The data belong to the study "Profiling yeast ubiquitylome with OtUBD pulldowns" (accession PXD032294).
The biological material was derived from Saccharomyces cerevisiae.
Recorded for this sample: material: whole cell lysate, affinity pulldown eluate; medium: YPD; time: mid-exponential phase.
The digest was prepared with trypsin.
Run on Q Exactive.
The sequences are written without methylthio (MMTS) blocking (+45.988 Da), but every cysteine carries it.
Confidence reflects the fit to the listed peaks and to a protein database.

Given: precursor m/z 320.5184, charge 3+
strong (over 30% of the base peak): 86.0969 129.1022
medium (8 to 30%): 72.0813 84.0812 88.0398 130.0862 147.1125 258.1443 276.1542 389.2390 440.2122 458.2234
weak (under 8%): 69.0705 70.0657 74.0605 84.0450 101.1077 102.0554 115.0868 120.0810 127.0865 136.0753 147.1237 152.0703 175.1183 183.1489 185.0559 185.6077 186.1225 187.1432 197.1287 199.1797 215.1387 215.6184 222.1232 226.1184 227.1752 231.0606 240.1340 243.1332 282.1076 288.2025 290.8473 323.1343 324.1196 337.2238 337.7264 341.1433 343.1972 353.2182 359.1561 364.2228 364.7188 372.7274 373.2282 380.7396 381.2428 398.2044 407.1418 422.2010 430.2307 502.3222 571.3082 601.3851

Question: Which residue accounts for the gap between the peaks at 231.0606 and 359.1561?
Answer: Observed difference: 128.0955. Matching residue: lysine (K). Residue mass: 128.0950.

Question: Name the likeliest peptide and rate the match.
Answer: DDKVIIEK (99%)

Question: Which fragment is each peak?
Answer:
V immonium 72.08
y1 2+ 74.06
E-H2O immonium 84.05
K-NH3 immonium 84.08
L/I immonium 86.10
a1 88.04
K immonium 101.11
E immonium 102.06
y1-H2O 129.10
y1-NH3 130.09
y1 147.11
internal II-CO 199.18
internal IE-CO 215.14
internal II 227.18
b2 231.06
internal IE 243.13
y2-H2O 258.14
y2 276.15
b3-H2O 341.14
internal DKV 343.20
b3 359.16
y3 389.24
a4 430.23
b4-H2O 440.21
b4 458.22
y4 502.32
b5 571.31
y5 601.39

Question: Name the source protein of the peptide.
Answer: Cell division control protein 42 (CDC42, P19073), residues 121 to 128.

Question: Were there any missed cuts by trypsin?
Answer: Uncut after K3; total 1.

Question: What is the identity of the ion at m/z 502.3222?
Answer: It is y4 at m/z 502.3222: the last 4 residues (IIEK), charge 1+.

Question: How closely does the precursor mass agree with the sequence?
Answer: The error is -0.1 ppm relative to the theoretical m/z of 320.5184.